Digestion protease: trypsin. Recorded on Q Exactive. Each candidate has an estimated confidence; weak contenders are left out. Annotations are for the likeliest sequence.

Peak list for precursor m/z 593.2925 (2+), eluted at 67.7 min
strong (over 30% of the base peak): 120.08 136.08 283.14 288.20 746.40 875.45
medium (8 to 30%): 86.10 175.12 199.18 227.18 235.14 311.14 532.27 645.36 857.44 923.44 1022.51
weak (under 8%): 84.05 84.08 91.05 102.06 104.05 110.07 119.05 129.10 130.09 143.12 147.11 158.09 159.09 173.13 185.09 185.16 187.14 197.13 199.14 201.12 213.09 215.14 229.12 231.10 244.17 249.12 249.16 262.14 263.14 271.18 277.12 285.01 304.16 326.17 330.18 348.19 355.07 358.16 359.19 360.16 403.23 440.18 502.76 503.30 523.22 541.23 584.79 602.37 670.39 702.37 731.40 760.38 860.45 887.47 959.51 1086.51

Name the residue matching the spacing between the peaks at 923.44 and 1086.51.
Gap of 163.07 observed, consistent with residue mass 163.06 for tyrosine (Y).

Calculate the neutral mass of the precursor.
1184.570 Da, the result of (m/z minus 1.00728) times 2.

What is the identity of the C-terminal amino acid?
Arginine, i.e. R.

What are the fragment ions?
84.05 is Imm-E-H2O, 86.10 is Imm-L/I, 102.06 is Imm-E, 136.08 is Imm-Y, 158.09 is y1-NH3, 175.12 is y1, 235.14 is a2, 263.14 is b2, 304.16 is y2, 358.16 is int(LDE), 523.22 is b4-H2O, 532.27 is y4, 541.23 is b4, 645.36 is y5, 760.38 is y6, 923.44 is y7, 1086.51 is y8

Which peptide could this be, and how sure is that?
VYYDLLDER, good

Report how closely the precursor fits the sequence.
The calculated m/z equals 593.2930; accordingly, the error equals -0.8 ppm.

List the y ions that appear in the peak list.
y1, y2, y4, y5, y6, y7 and y8.

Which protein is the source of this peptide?
2-oxoglutarate dehydrogenase E1 component (F7D13_08680, A0ABX6EH51, Methylocystis rosea), residues 884 to 892 (shared; other genes: 1).

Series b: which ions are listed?
b2 and b4.